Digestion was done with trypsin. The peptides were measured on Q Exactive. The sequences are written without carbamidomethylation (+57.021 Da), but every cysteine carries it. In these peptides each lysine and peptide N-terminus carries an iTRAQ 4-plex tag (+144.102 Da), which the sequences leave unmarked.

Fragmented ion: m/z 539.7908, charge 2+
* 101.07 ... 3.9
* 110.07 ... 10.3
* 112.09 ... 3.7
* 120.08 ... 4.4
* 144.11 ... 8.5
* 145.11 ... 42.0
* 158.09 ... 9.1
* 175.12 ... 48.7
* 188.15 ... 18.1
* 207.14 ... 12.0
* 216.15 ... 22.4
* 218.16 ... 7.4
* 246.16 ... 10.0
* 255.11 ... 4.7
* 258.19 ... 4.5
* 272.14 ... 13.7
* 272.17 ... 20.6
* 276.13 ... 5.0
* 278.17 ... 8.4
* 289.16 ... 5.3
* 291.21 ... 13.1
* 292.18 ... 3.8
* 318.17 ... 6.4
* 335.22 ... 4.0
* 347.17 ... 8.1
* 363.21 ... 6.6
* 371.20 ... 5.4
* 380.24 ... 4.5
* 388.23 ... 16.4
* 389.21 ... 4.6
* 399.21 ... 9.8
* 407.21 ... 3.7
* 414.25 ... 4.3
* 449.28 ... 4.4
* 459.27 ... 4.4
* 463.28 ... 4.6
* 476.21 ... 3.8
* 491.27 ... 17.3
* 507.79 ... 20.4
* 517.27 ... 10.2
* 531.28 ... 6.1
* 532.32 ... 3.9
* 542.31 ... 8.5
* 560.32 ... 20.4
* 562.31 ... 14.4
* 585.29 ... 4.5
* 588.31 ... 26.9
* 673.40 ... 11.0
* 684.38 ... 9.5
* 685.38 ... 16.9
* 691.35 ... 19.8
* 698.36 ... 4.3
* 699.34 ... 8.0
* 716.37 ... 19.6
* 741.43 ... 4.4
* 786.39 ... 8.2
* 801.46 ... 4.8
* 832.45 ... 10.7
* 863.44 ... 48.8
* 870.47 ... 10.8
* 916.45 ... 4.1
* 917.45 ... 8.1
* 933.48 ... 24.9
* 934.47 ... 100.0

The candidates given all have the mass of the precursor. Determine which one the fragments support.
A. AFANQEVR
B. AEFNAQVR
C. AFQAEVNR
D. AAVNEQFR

Candidate C. Matched b and y fragment ions: 5 for A, 3 for B, 12 for C and 4 for D.

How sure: 0.99
Matched peaks:
175.12  y1
289.16  y2
388.23  y3
517.27  y4
588.31  y5
716.37  y6
863.44  y7
216.15  b1
363.21  b2
491.27  b3
562.31  b4
691.35  b5
158.09  y1-17
272.14  y2-17
371.20  y3-17
698.36  y6-18
699.34  y6-17
188.15  a1
335.22  a2
463.28  a3
531.28  precursor-17^2
276.13  internal FQ
347.17  internal FQA
476.21  internal FQAE
101.07  Imm-Q
112.09  Imm-R-17
120.08  Imm-F
145.11  cleaved tag